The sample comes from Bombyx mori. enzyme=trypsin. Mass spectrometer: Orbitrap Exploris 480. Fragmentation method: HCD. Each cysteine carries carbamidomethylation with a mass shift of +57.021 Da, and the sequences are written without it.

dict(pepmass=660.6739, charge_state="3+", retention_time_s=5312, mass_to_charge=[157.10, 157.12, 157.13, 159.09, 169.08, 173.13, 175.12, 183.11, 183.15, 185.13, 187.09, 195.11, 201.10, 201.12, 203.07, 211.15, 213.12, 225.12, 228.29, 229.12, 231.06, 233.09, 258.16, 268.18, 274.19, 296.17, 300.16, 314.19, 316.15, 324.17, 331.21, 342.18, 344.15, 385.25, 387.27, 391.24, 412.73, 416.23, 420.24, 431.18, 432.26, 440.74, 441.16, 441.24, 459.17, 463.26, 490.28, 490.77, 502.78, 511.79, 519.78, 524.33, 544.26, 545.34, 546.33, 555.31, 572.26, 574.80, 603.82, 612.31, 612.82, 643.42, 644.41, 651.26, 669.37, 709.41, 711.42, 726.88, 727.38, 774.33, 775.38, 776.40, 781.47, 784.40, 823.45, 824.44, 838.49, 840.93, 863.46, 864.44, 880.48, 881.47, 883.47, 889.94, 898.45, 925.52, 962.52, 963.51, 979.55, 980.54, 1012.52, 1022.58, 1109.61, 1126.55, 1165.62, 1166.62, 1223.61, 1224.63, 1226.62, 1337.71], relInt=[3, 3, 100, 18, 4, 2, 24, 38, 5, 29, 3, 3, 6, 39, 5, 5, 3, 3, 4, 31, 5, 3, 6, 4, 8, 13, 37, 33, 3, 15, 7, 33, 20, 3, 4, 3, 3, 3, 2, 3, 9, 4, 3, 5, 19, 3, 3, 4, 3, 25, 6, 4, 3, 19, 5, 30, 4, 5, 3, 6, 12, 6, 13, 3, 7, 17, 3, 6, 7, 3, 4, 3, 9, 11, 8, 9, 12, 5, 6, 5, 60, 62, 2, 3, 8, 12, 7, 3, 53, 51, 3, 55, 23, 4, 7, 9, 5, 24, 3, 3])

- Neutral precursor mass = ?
  1979.000 Da = 3 × (m/z − 1.00728).

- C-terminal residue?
  Arginine [R].

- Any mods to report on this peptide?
  No reportable modification.

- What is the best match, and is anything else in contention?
  1. AIDLDDLDSPSGHVLTGVR (0.99)

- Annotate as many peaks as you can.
  175.12 is y1; 274.19 is y2; 331.21 is y3; 432.26 is y4; 545.34 is y5; 644.41 is y6; 781.47 is y7; 391.24 is y7++; 838.49 is y8; 925.52 is y9; 463.26 is y9++; 1022.58 is y10; 511.79 is y10++; 1109.61 is y11; 555.31 is y11++; 1224.63 is y12; 612.82 is y12++; 1337.71 is y13; 669.37 is y13++; 726.88 is y14++; 784.40 is y15++; 840.93 is y16++; 898.45 is y17++; 185.13 is b2; 300.16 is b3; 314.19 is y3-NH3; 502.78 is y10-H2O++; 603.82 is y12-H2O++; 775.38 is y15-H2O++; 889.94 is y17-NH3++; 157.13 is a2; 157.10 is GV internal; 201.12 is ID-CO internal; 203.07 is DS internal; 229.12 is ID internal; 231.06 is DD internal; 316.15 is LDS internal; 344.15 is DLD internal; 431.18 is DLDS internal; 459.17 is DLDD internal; 727.38 is y14++ isotope